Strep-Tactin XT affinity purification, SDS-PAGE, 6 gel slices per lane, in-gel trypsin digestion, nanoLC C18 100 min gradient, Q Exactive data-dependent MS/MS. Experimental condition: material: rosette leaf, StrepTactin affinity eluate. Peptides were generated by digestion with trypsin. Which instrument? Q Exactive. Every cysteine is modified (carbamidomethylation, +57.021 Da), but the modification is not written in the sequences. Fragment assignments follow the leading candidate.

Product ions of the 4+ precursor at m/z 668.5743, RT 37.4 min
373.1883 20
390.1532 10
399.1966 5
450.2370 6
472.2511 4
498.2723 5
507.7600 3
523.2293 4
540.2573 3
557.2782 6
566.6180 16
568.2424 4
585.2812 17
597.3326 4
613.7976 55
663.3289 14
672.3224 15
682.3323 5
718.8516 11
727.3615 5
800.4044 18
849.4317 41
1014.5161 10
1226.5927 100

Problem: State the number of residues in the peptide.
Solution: 22 residues.

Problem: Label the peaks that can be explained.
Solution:
373.1883: internal-PFQ
399.1966: b4
450.2370: y7^2
507.7600: y8^2
566.6180: y14^3
568.2424: b5-NH3
585.2812: b5
613.7976: y10^2
663.3289: y11^2
672.3224: y5
682.3323: b6
718.8516: y12-NH3^2
727.3615: y12^2
800.4044: y6
849.4317: y14^2
1014.5161: y8
1226.5927: y10

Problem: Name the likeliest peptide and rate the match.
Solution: NNLGWPYEPFQVPDDVKSHWSR [secure, 99%]

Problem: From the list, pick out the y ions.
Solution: y5, y6, y7, y8, y10, y11, y12 and y14.